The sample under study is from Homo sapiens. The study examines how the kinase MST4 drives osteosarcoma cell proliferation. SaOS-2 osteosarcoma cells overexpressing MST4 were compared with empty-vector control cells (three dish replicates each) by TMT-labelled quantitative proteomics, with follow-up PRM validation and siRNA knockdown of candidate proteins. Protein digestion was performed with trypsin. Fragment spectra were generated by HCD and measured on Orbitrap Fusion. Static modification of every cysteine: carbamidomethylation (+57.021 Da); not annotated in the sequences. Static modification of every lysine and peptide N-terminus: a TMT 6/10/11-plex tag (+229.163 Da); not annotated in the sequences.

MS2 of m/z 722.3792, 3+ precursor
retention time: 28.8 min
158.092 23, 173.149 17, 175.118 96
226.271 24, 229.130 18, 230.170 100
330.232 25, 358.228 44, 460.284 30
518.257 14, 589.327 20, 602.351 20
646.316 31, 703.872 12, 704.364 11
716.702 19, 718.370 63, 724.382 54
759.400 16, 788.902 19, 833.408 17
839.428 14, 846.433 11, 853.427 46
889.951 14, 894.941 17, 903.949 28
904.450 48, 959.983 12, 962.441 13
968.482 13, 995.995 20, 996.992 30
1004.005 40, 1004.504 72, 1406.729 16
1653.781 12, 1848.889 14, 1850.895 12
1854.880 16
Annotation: {"y1": 175.118, "y4": 460.284, "y5": 589.327, "y6": 718.370, "y7": 833.408, "y8": 962.441, "y10": 1406.729, "y10(2+)": 703.872, "y13(2+)": 904.450, "b1": 358.228, "b2": 518.257, "b3": 646.316, "b4": 759.400, "b5": 846.433, "b6(2+)": 602.351, "b8(2+)": 724.382, "b9(2+)": 788.902, "b10(2+)": 853.427, "b11(2+)": 903.949, "y1-NH3": 158.092, "y2-NH3": 229.130, "b11-H2O(2+)": 894.941, "a1": 330.232, "precursor-NH3(3+)": 716.702, "cleaved tag": 230.170}
Potential peptides:
* QCQISKEDEETLAR, probability 99%
Bonds covered: 12 of 13
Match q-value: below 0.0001
Precursor neutral mass: 2164.116 Da
Residues the ladder does not order: L12-A13